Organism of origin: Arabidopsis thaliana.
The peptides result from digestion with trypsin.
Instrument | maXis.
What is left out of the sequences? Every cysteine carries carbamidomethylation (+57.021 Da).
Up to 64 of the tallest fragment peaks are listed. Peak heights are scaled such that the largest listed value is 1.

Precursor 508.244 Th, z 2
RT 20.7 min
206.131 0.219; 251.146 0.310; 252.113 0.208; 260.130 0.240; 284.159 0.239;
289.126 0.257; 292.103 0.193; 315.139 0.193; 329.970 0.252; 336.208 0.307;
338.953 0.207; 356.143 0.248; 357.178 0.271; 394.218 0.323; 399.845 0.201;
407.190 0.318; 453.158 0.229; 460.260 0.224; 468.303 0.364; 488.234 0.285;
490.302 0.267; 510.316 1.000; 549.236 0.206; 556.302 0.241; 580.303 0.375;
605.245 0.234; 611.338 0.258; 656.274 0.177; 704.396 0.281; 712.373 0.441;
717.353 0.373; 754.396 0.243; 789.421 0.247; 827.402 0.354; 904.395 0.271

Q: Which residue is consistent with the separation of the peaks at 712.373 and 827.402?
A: For a gap of 115.029, the match is aspartate (D), with residue mass 115.027.

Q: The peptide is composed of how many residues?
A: Its length is 9 residues.

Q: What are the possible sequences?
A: STDSDVVHR
Confidence: 0.98

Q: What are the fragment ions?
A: y3-NH3 (394.22); y4 (510.32); b6 (605.25); y6 (712.37); y7 (827.40)